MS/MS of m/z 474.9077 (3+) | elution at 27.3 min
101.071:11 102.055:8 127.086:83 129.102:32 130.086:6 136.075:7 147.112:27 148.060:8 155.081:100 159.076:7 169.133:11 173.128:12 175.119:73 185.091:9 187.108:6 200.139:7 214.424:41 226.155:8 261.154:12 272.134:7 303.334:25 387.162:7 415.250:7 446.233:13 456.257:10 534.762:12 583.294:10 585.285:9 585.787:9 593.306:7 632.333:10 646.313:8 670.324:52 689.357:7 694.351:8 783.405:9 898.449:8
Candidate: GPVTGNNISHANNK (confidence 99%)
Modified residues: none; Calculated mass: 1421.7011 Da; Matched intensity: 58%; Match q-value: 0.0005
Matched peaks:
127.086  a2
129.102  y1-H2O
130.086  y1-NH3
147.112  y1
155.081  b2
159.076  int. TG
226.155  a3
261.154  y2
387.162  int. TGNN
446.233  y4
534.762  y10^2+
583.294  y5
585.285  y11^2+
585.787  y11^2+ isotope
670.324  y6
783.405  y7

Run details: Proteolysis was carried out with trypsin. The peptides were measured on Q Exactive HF.